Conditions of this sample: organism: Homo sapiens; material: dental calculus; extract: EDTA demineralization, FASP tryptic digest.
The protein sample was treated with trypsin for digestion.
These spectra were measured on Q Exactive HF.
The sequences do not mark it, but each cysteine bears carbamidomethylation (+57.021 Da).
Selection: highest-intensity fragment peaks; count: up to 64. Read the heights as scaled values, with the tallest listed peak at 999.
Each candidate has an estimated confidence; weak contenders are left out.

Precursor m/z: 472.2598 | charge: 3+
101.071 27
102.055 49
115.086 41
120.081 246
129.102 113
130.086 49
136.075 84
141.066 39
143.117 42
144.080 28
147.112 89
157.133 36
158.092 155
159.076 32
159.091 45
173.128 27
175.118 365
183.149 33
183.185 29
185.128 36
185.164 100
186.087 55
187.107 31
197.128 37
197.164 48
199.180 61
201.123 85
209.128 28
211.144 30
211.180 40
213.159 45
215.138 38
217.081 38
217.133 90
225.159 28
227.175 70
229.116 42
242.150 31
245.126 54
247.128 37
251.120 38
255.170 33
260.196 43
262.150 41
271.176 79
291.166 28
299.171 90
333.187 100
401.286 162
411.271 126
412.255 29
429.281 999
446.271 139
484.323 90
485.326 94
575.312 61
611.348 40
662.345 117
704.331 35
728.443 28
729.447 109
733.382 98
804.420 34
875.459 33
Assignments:
175.118,y1
158.092,a2
446.271,y4
662.345,y6
333.187,y3
733.382,y7
299.171,b3
271.176,a3
575.312,y5
186.087,b2
245.126,y2-NH3
102.055,immonium E
262.150,y2
611.348,b6
804.420,y8
875.459,y9
412.255,b4
101.071,immonium Q
Call: NALLQAAASELASR
Chance of being right: 99%
Formula: C59H103N19O21; Calculated monoisotopic mass: 1413.7576 Da; Matched intensity: 30%; Bonds covered: 12 of 13; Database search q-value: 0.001